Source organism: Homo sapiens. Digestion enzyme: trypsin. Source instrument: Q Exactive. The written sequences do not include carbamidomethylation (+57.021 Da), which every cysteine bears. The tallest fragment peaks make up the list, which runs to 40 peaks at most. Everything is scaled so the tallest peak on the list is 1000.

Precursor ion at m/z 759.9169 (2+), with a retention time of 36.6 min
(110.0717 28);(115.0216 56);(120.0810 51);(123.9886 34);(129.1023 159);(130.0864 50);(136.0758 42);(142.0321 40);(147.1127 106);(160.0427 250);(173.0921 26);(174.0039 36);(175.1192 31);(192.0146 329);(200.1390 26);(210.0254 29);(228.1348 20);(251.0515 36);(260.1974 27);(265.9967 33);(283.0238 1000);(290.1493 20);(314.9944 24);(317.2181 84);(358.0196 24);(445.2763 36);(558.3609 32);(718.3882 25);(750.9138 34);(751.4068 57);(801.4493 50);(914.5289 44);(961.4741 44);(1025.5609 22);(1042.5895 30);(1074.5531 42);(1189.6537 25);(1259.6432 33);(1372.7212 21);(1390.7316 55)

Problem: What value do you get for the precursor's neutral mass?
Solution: It comes to 1517.819 Da, via (m/z − 1.00728) × 2.

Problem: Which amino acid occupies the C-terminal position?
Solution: Lysine, K.

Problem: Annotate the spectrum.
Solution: 129.1023: y1-H2O+ | 147.1127: y1+ | 317.2181: y3+ | 751.4068: precursor-NH3++ | 1390.7316: y13+ | 120.0810: immonium F | 801.4493: y7+ | 130.0864: y1-NH3+ | 961.4741: b9+ | 914.5289: y8+ | 1074.5531: b10+ | 445.2763: y4+ | 750.9138: precursor-H2O++ | 1259.6432: b12+ | 558.3609: y5+ | 1042.5895: y9+ | 260.1974: y2+ | 718.3882: b7+ | 1189.6537: y10+ | 1025.5609: y9-NH3+ | 1372.7212: b13+

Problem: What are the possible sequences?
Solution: KGGSFQLNELQGLK - 99%

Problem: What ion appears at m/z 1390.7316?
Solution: m/z 1390.7316 is assigned as y13+, that is, the last 13 residues (GGSFQLNELQGLK), charge 1+.

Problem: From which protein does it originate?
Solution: Lactotransferrin (LTF, P02788), residues 119 to 132.

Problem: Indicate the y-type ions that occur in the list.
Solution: y1, y2, y3, y4, y5, y7, y8, y9, y10 and y13.

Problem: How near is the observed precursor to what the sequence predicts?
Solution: The error is -0.6 ppm relative to the theoretical m/z of 759.9174.